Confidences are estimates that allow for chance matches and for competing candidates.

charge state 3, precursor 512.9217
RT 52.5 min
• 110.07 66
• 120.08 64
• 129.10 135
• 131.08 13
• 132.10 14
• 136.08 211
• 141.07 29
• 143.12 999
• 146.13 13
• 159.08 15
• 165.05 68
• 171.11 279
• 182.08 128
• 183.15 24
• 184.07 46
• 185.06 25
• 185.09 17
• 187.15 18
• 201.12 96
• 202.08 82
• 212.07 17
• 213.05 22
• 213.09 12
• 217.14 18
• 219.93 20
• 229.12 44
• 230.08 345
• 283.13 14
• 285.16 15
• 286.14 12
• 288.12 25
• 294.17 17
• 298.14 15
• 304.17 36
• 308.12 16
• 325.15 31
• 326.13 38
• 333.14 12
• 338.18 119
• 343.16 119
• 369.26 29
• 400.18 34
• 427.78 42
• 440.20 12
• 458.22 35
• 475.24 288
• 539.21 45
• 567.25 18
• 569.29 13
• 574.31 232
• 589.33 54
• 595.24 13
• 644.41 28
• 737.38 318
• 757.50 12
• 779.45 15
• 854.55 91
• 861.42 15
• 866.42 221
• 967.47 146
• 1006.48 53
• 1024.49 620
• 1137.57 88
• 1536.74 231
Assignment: AVNDLGTEYVHRY
Confidence: 99%
Mass error: +4.2 ppm; Share of listed intensity explained: 82%; Protein's organism: Homo sapiens; Observed mass: 1535.743 Da; Order not shown by the fragments: A1-V2
Explained peaks:
* 110.07 = Imm-H
* 131.08 = int(GT-28)
* 136.08 = Imm-Y
* 141.07 = int(GT-18)
* 143.12 = a2
* 159.08 = int(GT)
* 171.11 = b2
* 182.08 = y1
* 201.12 = int(DL-28)
* 202.08 = int(ND-28)
* 229.12 = int(DL)
* 230.08 = int(ND)
* 285.16 = b3
* 286.14 = int(DLG)
* 288.12 = int(GTE)
* 294.17 = int(HR)
* 338.18 = y2
* 343.16 = int(NDL)
* 400.18 = b4
* 458.22 = y3-17
* 475.24 = y3
* 569.29 = y9^2
* 574.31 = y4
* 737.38 = y5
* 866.42 = y6
* 967.47 = y7
* 1006.48 = y8-18
* 1024.49 = y8
* 1137.57 = y9
* 1536.74 = p

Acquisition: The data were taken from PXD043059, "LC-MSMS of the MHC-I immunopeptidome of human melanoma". Organism: Homo sapiens. Recorded for this sample: extract: MHC class I immunoprecipitated peptides. These are peptides measured without any protease digest. Instrument for these spectra: orbitrap.